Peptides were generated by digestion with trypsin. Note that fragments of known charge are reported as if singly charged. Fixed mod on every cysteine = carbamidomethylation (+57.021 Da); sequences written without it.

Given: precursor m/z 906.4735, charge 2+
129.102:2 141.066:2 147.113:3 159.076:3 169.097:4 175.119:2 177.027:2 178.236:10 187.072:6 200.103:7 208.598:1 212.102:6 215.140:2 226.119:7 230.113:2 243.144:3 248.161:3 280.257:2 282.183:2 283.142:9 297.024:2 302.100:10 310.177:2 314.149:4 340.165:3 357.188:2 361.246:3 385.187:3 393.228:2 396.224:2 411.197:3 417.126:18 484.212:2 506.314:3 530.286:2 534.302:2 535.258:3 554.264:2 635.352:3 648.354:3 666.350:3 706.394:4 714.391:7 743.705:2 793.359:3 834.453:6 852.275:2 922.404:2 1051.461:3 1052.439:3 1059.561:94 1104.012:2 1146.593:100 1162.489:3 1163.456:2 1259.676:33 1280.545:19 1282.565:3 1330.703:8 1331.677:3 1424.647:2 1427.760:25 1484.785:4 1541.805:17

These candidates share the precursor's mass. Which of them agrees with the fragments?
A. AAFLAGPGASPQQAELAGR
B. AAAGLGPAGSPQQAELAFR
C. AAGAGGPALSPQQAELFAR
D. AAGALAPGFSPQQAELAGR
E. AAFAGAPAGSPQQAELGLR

C: AAGAGGPALSPQQAELFAR. Matched b and y ions per candidate: 1 for A, 11 for B, 18 for C, 3 for D and 1 for E.

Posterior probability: 0.99
Peak annotations: 169.097 [internal-PA]; 175.119 [y(1)]; 200.103 [b(3)]; 212.102 [internal-GGP]; 226.119 [internal-PQ]; 282.183 [internal-PAL]; 283.142 [internal-AGGP]; 357.188 [a(6)]; 385.187 [b(6)]; 393.228 [y(3)]; 506.314 [y(4)]; 530.286 [y(9)++]; 535.258 [b(8)-H2O]; 635.352 [y(5)]; 648.354 [b(9)-H2O]; 666.350 [b(9)]; 706.394 [y(6)]; 714.391 [y(13)++]; 834.453 [y(7)]; 1059.561 [y(9)]; 1146.593 [y(10)]; 1259.676 [y(11)]; 1330.703 [y(12)]; 1427.760 [y(13)]; 1484.785 [y(14)]; 1541.805 [y(15)]